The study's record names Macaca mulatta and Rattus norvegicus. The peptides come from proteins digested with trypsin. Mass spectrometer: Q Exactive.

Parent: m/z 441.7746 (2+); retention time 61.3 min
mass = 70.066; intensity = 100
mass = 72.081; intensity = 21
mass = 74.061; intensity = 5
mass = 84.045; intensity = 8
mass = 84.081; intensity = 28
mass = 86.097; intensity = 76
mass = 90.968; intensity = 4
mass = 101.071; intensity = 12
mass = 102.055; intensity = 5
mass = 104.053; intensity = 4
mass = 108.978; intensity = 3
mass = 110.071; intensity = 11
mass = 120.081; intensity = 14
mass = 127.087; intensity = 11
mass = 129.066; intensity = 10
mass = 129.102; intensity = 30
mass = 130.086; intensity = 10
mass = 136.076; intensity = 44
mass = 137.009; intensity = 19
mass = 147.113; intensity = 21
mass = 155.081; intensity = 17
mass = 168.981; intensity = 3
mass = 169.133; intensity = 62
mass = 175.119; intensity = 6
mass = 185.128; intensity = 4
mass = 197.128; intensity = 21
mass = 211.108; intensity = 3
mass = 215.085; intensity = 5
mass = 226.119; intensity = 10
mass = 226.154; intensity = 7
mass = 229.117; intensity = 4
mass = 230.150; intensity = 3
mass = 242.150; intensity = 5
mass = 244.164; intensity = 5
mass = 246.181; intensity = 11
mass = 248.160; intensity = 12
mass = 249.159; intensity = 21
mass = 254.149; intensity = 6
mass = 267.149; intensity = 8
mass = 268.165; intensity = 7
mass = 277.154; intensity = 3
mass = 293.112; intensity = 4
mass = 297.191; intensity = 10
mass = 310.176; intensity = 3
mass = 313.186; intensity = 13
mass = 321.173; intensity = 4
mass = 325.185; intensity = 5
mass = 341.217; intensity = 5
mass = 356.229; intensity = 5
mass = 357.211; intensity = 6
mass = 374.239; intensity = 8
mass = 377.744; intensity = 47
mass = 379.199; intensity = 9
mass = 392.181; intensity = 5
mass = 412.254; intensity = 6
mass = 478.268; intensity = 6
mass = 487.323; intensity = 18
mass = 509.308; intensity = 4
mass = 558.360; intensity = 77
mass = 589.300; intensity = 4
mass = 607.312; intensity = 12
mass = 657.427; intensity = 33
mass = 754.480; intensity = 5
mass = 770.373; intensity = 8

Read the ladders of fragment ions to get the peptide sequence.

A neutral mass of 881.535 Da follows from the precursor at m/z 441.7746 with charge 2+.

Here is the y series, read from the C-terminus and starting from water plus a proton (19.018):
y1 147.113: +128.095 = K
y2 246.181: +99.068 = V
y3 374.239: +128.058 = Q
y4 487.323: +113.084 = L/I
y5 558.360: +71.037 = A
y6 657.427: +99.067 = V
y7 754.480: +97.053 = P
From the final y ion to the whole peptide (MH+): 128.06 = a gap that could be Q, or A + G

Here is the b series, read from the N-terminus and starting from a proton (1.007):
b ion 129.066: +128.059 = a gap that could be Q, or A + G
b ion 226.119: +97.053 = P
b ion 325.185: +99.066 = V
b ion 509.308: +184.123 = a gap that could be A + L/I
Gap from the last b ion to MH+ - H2O: 355.22 = a gap that this step does not resolve

Combined: (128.059 Da)PVALQVK. These steps give only the mass of each gap. I and L are not distinguished.

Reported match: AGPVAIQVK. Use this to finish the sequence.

128.059 = AG (calculated 128.059)
The peptide's calculated mass is 881.533 Da.

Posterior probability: 99%
Fragment ions: [(147.113, "y1+"), (246.181, "y2+"), (374.239, "y3+"), (487.323, "y4+"), (244.164, "y4++"), (558.360, "y5+"), (657.427, "y6+"), (754.480, "y7+"), (377.744, "y7++"), (129.066, "b2+"), (226.119, "b3+"), (325.185, "b4+"), (509.308, "b6+"), (129.102, "y1-H2O+"), (130.086, "y1-NH3+"), (356.229, "y3-H2O+"), (357.211, "y3-NH3+"), (101.071, "a2+"), (297.191, "a4+"), (127.087, "internal GP-CO"), (155.081, "internal GP"), (169.133, "internal PV-CO"), (185.128, "internal AI"), (197.128, "internal PV"), (242.150, "internal IQ"), (254.149, "internal GPV"), (268.165, "internal PVA"), (313.186, "internal AIQ"), (341.217, "internal IQV"), (412.254, "internal VAIQ"), (70.066, "imm(P)"), (72.081, "imm(V)"), (84.045, "imm(Q-NH3)"), (84.081, "imm(K-NH3)"), (86.097, "imm(L/I)")]
Likely interfering peptide: LYEVMTK, charge 2, m/z 442.23; its peaks: y2+ 248.160, b2+ 277.154, y3+ 379.199, y4+ 478.268, y5+ 607.312, y6+ 770.373